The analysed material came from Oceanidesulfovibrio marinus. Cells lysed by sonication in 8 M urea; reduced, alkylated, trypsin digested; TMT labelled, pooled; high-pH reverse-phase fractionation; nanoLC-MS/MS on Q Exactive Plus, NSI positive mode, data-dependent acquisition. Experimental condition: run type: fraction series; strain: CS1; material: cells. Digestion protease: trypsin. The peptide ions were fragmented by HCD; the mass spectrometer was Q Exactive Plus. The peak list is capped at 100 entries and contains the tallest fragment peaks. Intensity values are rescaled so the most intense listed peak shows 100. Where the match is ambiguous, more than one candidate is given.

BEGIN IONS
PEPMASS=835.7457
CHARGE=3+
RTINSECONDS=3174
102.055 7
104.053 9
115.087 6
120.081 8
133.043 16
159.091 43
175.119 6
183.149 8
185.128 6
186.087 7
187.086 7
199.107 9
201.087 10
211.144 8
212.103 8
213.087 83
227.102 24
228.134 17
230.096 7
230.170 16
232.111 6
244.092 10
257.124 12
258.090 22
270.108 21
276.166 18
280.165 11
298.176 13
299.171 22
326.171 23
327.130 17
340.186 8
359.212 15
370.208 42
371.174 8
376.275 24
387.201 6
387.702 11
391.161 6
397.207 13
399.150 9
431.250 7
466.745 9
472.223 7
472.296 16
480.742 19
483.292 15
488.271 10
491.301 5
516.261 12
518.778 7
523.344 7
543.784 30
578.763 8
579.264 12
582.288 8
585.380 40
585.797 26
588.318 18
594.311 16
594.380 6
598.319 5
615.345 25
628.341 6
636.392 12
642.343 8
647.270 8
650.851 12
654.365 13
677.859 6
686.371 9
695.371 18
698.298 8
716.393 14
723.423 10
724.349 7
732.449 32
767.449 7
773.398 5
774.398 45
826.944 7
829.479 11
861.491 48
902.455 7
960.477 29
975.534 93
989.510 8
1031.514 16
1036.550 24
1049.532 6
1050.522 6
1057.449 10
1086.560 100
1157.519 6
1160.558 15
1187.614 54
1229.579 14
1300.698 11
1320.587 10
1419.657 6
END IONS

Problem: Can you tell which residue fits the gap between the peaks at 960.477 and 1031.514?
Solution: Observed difference: 71.037. Matching residue: alanine (A). Residue mass: 71.037.

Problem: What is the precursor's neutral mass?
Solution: 2504.215 Da; that is (m/z − 1.00728) times 3.

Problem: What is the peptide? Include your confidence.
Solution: [+229.1629]-TQEWWAEC[+57.0215]VPC[+57.0215]LTPLETR
Certainty: very strong, 99%

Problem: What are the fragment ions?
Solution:
ion	m/z
y9+	1086.560
b4+	774.398
imm(W)	159.091
y9++	543.784
b5+	960.477
y5+	615.345
y5-H2O++	299.171
y2+	276.166
b3+	588.318
cleaved tag	230.170
imm(C(cam))	133.043
b6+	1031.514
b7+	1160.558
y6+	716.393
y7+	829.479
b8+	1320.587
y8+	989.510
int PC[+57.0215]L	371.174
int PLE	340.186
imm(E)	102.055
int PC[+57.0215]LT	472.223
y1+	175.119
b9+	1419.657
y3-H2O+	387.201
y5-NH3+	598.319

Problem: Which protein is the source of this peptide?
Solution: L-rhamnose mutarotase (DQK91_08030, A0A6P1ZHL7), residues 77 to 94.

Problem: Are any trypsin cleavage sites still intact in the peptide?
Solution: Zero missed sites.